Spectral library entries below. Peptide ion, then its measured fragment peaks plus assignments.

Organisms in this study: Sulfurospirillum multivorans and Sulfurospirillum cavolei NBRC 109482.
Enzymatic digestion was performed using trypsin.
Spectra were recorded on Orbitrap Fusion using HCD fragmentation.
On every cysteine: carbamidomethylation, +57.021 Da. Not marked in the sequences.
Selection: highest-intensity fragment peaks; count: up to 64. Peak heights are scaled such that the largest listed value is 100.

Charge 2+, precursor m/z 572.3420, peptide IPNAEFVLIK
<pre>
mass_to_charge=110.071 i=14
mass_to_charge=120.081 i=7 ion=Imm-F
mass_to_charge=127.087 i=16
mass_to_charge=129.102 i=20 ion=y1-H2O+
mass_to_charge=130.086 i=13 ion=y1-NH3+
mass_to_charge=132.081 i=4
mass_to_charge=136.076 i=15
mass_to_charge=147.113 i=29 ion=y1+
mass_to_charge=157.134 i=3
mass_to_charge=159.092 i=12
mass_to_charge=167.082 i=4
mass_to_charge=173.129 i=8
mass_to_charge=173.451 i=6
mass_to_charge=175.119 i=3
mass_to_charge=183.149 i=11 ion=a2+
mass_to_charge=184.108 i=4 ion=PN-CO internal
mass_to_charge=185.165 i=5 ion=VL-CO internal
mass_to_charge=187.087 i=7
mass_to_charge=201.123 i=8
mass_to_charge=211.144 i=8 ion=b2+
mass_to_charge=212.103 i=22 ion=PN internal
mass_to_charge=213.160 i=5 ion=VL internal
mass_to_charge=229.118 i=4
mass_to_charge=251.150 i=3
mass_to_charge=258.160 i=13
mass_to_charge=260.197 i=13 ion=y2+
mass_to_charge=262.151 i=3
mass_to_charge=283.140 i=10 ion=PNA internal
mass_to_charge=286.155 i=6
mass_to_charge=360.228 i=3 ion=FVL internal
mass_to_charge=367.161 i=3
mass_to_charge=373.281 i=10 ion=y3+
mass_to_charge=395.156 i=5
mass_to_charge=412.183 i=9 ion=PNAE internal
mass_to_charge=414.214 i=3
mass_to_charge=433.712 i=3
mass_to_charge=462.198 i=3 ion=NAEF internal
mass_to_charge=464.211 i=3
mass_to_charge=472.350 i=6 ion=y4+
mass_to_charge=507.287 i=12 ion=y9-NH3++
mass_to_charge=515.801 i=100 ion=y9++
mass_to_charge=525.754 i=4
mass_to_charge=542.225 i=4
mass_to_charge=559.252 i=6 ion=PNAEF internal
mass_to_charge=560.309 i=4
mass_to_charge=561.268 i=4
mass_to_charge=619.419 i=14 ion=y5+
mass_to_charge=641.293 i=4
mass_to_charge=658.321 i=18 ion=PNAEFV internal
mass_to_charge=672.336 i=3 ion=b6+
mass_to_charge=674.352 i=4
mass_to_charge=729.358 i=8
mass_to_charge=743.410 i=4 ion=a7+
mass_to_charge=748.462 i=12 ion=y6+
mass_to_charge=754.377 i=5 ion=b7-NH3+
mass_to_charge=771.405 i=20 ion=b7+
mass_to_charge=772.327 i=3
mass_to_charge=819.499 i=30 ion=y7+
mass_to_charge=884.489 i=6 ion=b8+
mass_to_charge=916.518 i=5 ion=y8-NH3+
mass_to_charge=933.542 i=44 ion=y8+
mass_to_charge=944.579 i=5
mass_to_charge=1030.594 i=18 ion=y9+
mass_to_charge=1050.502 i=8
</pre>
Assignment confidence: 0.99